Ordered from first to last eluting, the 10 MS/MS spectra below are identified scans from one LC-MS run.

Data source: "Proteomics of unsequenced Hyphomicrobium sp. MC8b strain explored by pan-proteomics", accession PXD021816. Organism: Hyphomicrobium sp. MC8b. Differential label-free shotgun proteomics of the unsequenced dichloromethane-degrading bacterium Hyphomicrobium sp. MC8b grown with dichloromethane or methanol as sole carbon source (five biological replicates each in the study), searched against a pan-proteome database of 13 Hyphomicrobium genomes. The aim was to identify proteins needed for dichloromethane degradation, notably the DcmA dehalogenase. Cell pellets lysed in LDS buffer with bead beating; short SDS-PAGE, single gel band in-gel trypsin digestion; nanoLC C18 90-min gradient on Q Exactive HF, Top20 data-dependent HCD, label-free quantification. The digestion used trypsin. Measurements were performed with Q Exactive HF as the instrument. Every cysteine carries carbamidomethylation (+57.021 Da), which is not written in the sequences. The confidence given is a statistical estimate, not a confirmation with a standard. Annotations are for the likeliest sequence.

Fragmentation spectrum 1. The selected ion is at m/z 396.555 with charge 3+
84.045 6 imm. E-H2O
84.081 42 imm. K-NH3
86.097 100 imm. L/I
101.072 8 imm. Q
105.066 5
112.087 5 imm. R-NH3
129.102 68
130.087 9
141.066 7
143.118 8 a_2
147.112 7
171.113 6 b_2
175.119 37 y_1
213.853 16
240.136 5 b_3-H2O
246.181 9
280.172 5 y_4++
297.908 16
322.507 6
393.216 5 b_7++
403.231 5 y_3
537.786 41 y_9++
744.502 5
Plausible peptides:
- LGSQKDRVER	98%
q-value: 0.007

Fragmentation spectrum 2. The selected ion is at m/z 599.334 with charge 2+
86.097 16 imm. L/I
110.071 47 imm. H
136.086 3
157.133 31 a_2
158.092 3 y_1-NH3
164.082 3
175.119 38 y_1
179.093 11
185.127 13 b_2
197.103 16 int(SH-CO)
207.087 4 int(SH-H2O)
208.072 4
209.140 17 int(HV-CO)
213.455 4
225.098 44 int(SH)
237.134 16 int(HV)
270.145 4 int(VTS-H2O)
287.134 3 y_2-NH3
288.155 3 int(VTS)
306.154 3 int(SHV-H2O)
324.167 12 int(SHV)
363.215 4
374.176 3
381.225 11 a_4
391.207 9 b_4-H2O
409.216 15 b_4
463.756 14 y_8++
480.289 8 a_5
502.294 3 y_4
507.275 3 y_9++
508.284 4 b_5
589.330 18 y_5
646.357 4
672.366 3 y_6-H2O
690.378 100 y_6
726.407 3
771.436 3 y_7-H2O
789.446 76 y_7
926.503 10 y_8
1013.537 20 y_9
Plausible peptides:
- ALSHVTSVVER	99%
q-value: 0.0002

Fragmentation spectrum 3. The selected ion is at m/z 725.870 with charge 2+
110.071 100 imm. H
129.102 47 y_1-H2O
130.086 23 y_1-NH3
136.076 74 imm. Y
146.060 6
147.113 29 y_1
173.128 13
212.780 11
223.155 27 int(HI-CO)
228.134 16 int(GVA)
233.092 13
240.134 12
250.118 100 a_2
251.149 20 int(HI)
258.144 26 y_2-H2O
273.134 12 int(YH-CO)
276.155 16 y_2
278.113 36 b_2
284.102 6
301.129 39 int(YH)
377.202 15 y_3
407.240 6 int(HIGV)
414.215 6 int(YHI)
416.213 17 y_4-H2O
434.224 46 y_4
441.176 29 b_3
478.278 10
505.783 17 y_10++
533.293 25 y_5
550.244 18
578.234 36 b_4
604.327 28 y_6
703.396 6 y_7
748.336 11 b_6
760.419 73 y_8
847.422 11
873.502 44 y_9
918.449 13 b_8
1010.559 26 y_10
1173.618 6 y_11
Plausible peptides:
- NYYHIGVAVGTEK	99%
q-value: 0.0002

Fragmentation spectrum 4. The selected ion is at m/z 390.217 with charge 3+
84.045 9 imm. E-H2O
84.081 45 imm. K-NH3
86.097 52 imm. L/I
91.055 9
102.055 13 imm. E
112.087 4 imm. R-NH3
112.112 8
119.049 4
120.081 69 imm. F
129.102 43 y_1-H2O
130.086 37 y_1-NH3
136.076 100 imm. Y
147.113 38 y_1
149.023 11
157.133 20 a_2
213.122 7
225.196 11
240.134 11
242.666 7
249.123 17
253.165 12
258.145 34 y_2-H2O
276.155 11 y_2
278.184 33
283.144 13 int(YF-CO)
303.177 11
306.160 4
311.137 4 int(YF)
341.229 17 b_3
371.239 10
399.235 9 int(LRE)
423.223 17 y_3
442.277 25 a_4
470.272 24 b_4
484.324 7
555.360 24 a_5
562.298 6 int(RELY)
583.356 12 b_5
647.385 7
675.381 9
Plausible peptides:
- ALRELYFEK	99%
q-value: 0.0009

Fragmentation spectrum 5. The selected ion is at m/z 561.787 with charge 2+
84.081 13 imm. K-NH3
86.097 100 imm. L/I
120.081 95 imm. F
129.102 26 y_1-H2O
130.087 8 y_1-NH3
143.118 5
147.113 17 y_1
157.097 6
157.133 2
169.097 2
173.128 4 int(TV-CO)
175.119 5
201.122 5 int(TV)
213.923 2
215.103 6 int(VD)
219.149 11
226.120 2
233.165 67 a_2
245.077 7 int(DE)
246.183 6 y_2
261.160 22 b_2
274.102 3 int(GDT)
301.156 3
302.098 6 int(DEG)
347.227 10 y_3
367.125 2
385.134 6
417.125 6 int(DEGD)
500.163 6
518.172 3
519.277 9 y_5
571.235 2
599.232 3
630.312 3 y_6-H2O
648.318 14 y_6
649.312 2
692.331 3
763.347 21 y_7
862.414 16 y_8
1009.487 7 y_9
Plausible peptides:
- IFVDEGDTVK	99%
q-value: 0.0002

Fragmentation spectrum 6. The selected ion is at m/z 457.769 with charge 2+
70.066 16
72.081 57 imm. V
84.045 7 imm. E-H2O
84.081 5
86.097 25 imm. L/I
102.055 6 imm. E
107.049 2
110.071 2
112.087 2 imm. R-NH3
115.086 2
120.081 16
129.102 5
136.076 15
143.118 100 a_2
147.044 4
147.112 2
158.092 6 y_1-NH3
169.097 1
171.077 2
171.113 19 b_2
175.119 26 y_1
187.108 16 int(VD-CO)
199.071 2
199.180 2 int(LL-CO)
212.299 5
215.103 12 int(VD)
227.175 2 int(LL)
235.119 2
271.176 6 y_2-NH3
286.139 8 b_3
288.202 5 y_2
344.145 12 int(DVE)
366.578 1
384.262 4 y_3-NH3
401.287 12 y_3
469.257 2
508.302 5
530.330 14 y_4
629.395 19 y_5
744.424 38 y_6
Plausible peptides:
- AVDVELLR	99%
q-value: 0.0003

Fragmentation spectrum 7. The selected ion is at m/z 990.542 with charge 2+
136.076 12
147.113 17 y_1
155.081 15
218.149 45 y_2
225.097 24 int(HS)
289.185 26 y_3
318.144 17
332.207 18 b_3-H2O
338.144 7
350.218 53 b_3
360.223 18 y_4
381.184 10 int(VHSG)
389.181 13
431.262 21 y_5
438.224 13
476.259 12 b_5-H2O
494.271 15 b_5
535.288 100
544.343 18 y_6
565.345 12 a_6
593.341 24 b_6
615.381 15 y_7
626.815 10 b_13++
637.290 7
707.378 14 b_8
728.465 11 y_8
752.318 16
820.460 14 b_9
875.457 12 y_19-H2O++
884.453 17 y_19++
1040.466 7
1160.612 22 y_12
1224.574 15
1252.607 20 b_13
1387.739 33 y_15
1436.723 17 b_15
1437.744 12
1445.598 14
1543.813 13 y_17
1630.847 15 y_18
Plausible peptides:
- LVHSGVGGITESDIALAAAAK	99%
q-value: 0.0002

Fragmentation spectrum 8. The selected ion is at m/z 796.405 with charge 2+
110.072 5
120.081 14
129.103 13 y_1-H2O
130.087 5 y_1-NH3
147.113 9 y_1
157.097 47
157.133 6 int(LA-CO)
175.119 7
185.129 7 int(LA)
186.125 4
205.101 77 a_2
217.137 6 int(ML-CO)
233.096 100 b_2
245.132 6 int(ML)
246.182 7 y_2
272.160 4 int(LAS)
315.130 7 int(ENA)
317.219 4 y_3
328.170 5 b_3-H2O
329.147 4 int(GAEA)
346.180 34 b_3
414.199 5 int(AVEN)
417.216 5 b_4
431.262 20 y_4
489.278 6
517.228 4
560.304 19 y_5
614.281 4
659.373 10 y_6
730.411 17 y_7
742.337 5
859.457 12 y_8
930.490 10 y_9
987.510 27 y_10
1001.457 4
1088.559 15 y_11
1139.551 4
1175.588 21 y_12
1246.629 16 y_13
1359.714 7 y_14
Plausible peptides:
- TMLASTGAEAVENAVK	99%
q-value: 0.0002

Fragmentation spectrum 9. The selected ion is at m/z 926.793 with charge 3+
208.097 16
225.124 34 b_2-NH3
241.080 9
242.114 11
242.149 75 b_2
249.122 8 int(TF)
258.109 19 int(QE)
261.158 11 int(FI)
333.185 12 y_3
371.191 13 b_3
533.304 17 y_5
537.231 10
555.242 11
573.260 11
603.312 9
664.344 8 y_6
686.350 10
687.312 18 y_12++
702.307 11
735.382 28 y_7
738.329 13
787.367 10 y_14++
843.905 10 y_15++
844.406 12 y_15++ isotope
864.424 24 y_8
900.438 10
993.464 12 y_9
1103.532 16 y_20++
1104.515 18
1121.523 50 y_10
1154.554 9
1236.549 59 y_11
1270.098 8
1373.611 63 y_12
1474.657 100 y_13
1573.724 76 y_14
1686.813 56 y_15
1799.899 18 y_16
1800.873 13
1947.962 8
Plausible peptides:
- IQETTGTTFIIVTHDQEEAMTVASR	99%
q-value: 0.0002

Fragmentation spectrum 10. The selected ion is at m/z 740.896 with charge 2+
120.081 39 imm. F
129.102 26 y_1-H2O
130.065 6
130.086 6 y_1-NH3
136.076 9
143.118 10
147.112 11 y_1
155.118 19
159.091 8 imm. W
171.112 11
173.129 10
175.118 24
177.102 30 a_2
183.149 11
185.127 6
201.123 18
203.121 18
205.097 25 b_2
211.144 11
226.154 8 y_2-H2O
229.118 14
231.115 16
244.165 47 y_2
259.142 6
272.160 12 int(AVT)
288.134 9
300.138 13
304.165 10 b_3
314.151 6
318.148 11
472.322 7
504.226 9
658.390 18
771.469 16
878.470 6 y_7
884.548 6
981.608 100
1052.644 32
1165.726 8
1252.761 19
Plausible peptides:
- GFVEAVTWSFIPK	90%
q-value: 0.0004